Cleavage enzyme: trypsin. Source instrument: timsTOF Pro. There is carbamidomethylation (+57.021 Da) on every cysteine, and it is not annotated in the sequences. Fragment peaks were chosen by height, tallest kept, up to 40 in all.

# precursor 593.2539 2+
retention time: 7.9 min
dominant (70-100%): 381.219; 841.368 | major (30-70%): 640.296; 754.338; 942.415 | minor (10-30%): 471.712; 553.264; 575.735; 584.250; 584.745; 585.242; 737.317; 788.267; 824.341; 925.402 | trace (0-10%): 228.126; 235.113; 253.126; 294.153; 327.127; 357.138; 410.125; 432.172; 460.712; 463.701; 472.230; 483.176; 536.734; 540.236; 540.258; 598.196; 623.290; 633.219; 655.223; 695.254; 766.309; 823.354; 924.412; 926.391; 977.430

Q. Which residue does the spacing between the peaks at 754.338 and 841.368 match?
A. The distance between the peaks is 87.030, which fits the residue mass of serine (S), 87.032.

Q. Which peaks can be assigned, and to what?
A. internal-PH = 235.113, b4-H2O+ = 327.127, internal-SGDP = 357.138, y3+ = 381.219, y9++ = 471.712, y5+ = 553.264, precursor-H2O++ = 584.250, precursor-NH3++ = 584.745, precursor-NH3++ M+1 = 585.242, y6+ = 640.296, y7-NH3+ = 737.317, y7+ = 754.338, y8-H2O+ = 823.354, y8-NH3+ = 824.341, y8+ = 841.368, y9-H2O+ = 924.412, y9+ = 942.415

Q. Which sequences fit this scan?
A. GGETSNSGDPHK (confident)